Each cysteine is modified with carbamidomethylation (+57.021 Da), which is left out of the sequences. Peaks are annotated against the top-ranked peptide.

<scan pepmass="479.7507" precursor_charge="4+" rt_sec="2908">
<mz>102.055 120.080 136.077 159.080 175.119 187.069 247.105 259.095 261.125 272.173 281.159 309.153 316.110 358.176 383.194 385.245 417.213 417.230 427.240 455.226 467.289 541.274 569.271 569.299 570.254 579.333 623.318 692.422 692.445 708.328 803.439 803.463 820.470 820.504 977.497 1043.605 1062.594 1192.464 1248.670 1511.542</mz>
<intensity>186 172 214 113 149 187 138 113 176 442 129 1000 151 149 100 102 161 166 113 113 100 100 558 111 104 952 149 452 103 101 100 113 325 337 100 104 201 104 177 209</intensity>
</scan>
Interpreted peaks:
175.119: y1
272.173: y2
579.333: y5
692.422: y6
820.470: y7
467.289: y8++
1062.594: y9
1248.670: y11
261.125: b2
358.176: b3
455.226: b4
569.271: b5
803.463: y7-NH3
708.328: b7-NH3
541.274: a5
187.069: GE internal
309.153: PPN internal
102.055: immonium E
136.077: immonium Y
Shortlist:
- PYPPNVGEEIQIGHIPR - high
PTMs: none; Chemical formula: C87H134N24O25; Share of listed intensity explained: 66%; Bonds covered: 12 of 16; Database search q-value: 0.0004; Organism: Pan troglodytes; Order taken from the database: P1-Y2, G7-E8, G13-I15

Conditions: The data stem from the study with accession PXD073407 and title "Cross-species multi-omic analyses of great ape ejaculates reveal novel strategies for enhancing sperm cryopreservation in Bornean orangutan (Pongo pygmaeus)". Species in the dataset: Pan troglodytes and Pongo pygmaeus. Sample details: material: seminal plasma. Enzymatic digestion was performed using trypsin. Analysis was carried out on Orbitrap Fusion.